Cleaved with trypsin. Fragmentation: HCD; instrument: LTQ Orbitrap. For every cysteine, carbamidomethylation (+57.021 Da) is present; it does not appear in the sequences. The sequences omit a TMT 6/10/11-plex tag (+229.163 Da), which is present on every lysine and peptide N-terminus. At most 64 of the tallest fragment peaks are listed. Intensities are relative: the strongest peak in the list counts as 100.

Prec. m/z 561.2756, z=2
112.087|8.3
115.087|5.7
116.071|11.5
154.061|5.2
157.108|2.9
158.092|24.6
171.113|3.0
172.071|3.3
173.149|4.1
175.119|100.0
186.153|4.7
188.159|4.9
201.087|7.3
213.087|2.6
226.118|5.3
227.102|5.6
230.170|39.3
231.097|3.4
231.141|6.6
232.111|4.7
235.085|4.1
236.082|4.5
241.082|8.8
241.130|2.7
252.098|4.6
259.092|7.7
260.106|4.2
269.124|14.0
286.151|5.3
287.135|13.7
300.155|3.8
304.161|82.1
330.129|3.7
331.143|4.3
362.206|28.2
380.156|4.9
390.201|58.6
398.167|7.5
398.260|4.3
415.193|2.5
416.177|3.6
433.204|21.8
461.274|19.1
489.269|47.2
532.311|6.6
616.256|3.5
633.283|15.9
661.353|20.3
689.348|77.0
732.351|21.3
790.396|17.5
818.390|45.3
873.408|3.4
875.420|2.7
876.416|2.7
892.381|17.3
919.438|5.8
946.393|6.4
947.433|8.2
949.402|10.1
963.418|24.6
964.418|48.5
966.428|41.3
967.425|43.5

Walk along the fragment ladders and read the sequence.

The precursor at m/z 561.2756, charge 2+, has a neutral mass of 1120.537 Da.

Reading from the C-terminal end, the y series starts at water plus a proton (19.018):
y1 175.119: +156.101 = R
y2 304.161: +129.042 = E
y3 433.204: +129.043 = E
y5 633.283: +200.079 = a gap that could be A + E
y6 732.351: +99.068 = V
Subtract the last y ion from the whole peptide (MH+): 389.19 = C(+57.02) with the terminal +229.16

From the N-terminus, the b series, with one proton (1.007) as its origin:
b1 390.201: +389.194 = C(+57.02) with the terminal +229.16
b2 489.269: +99.068 = V
b4 689.348: +200.079 = a gap that could be A + E
b5 818.390: +129.042 = E
b6 947.433: +129.043 = E
(MH+ - H2O) less the final b ion: 156.10 = R

These steps get as far as CV[200.079 Da]EER, leaving the gaps open.

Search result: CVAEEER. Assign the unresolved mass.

AE accounts for the 200.079 gap (calc. 200.080).
Its calculated mass is 1120.539 Da, and the precursor gives 1120.537.

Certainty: probable
Fragment matches: immonium R-NH3 (112.087), y1-H2O (157.108), y1-NH3 (158.092), int(VA) (171.113), y1 (175.119), int(AE) (201.087), intact tag (230.170), int(EE-CO) (231.097), int(EE-H2O) (241.082), int(EE) (259.092), y2-H2O (286.151), y2-NH3 (287.135), int(VAE) (300.155), y2 (304.161), int(AEE) (330.129), a1 (362.206), b1 (390.201), y3-H2O (415.193), y3-NH3 (416.177), y3 (433.204), a2 (461.274), b2 (489.269), a3 (532.311), y5-NH3 (616.256), y5 (633.283), a4 (661.353), b4 (689.348), y6 (732.351), a5 (790.396), b5 (818.390), a6 (919.438), b6 (947.433)